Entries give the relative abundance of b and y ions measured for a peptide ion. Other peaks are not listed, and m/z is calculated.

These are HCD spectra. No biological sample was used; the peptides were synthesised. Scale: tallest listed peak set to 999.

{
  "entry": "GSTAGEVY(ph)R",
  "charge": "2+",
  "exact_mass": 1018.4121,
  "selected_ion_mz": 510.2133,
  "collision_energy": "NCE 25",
  "mz": [703.281, 774.318, 517.217, 418.149, 438.187, 646.260, 175.119, 246.108, 317.146, 387.663, 875.366, 145.061, 374.167, 352.144],
  "relInt": [999, 370, 260, 140, 110, 110, 90, 60, 60, 60, 50, 20, 20, 10],
  "annotation": ["y_5", "y_6", "y_3", "y_2", "y_7^2", "y_4", "y_1", "b_3", "b_4", "y_6^2", "y_7", "b_2", "b_5", "y_5^2"]
}

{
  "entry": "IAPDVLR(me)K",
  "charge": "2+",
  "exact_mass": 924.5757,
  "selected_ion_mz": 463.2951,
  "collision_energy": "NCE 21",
  "mz": [371.235, 741.462, 406.753, 185.128, 529.382, 644.409],
  "relInt": [999, 160, 90, 80, 10, 10],
  "annotation": ["y_6^2", "y_6", "y_7^2", "b_2", "y_4", "y_5"]
}

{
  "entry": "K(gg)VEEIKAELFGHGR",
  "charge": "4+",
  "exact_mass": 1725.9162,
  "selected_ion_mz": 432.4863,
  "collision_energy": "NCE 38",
  "mz": [426.221, 573.289, 886.453, 686.373, 232.140, 369.199, 507.778, 815.416, 185.103, 287.148, 213.614, 443.730, 1014.548, 175.119, 343.690, 693.362, 564.320, 408.212, 338.854, 471.256, 499.268, 628.841, 462.577, 742.896, 342.214, 376.549, 495.600, 713.383, 456.761, 600.299, 912.515, 1127.632],
  "relInt": [999, 809, 430, 370, 350, 280, 280, 270, 250, 190, 140, 140, 120, 110, 100, 90, 70, 50, 40, 40, 40, 40, 30, 30, 20, 20, 20, 20, 10, 10, 10, 10],
  "annotation": ["y_4", "y_5", "y_8", "y_6", "y_2", "y_3", "y_9^2", "y_7", "y_3^2", "y_5^2", "y_4^2", "y_8^2", "y_9", "y_1", "y_6^2", "y_12^2", "y_10^2", "y_7^2", "y_9^3", "b_3", "b_12^3", "y_11^2", "y_12^3", "y_13^2", "b_2", "y_10^3", "y_13^3", "b_5", "b_7^2", "b_4", "b_7", "y_10"]
}

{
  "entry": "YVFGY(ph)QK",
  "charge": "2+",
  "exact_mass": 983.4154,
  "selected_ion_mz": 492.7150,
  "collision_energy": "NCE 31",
  "mz": [722.291, 575.223, 263.139, 821.359, 361.649, 518.201, 275.171, 147.113],
  "relInt": [999, 280, 160, 100, 70, 60, 30, 20],
  "annotation": ["y_5", "y_4", "b_2", "y_6", "y_5^2", "y_3", "y_2", "y_1"]
}

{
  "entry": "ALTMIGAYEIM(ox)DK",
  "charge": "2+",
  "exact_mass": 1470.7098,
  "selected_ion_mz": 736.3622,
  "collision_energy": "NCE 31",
  "mz": [942.424, 286.176, 1055.508, 185.128, 409.175, 147.113, 814.365, 417.217, 522.259, 885.402, 651.302, 1287.596, 1186.548, 262.140, 528.258, 821.423],
  "relInt": [999, 609, 380, 350, 270, 210, 210, 170, 170, 160, 130, 120, 100, 50, 50, 30],
  "annotation": ["y_8", "b_3", "y_9", "b_2", "y_3", "y_1", "y_6", "b_4", "y_4", "y_7", "y_5", "y_11", "y_10", "y_2", "y_9^2", "b_8"]
}